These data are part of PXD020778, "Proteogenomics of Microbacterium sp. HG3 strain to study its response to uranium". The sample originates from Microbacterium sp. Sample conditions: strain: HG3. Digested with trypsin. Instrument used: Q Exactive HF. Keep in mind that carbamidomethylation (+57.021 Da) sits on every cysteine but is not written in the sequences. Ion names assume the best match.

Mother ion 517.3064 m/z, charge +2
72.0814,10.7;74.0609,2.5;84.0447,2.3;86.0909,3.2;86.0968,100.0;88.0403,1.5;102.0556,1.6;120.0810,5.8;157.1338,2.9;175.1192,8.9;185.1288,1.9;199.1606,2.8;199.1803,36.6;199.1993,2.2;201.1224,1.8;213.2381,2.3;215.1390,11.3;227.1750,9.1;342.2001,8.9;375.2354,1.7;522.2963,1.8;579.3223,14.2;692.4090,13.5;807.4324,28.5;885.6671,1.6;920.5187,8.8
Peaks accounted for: 175.12 -> y1+; 375.24 -> y3+; 522.30 -> y4+; 579.32 -> y5+; 692.41 -> y6+; 807.43 -> y7+; 920.52 -> y8+; 227.18 -> b2+; 342.20 -> b3+; 199.18 -> a2+; 201.12 -> int. VT; 72.08 -> immonium V; 74.06 -> immonium T; 86.10 -> immonium L/I; 88.04 -> immonium D; 120.08 -> immonium F
Rank 1: ILDLGFVTR
How sure: 99%
Chemical formula: C48H80N12O13; Precursor error: +1.4 ppm; Intensity explained: 89%; Bonds covered: 7 of 8; Neutral mass: 1032.598 Da; Order taken from the database: V7-T8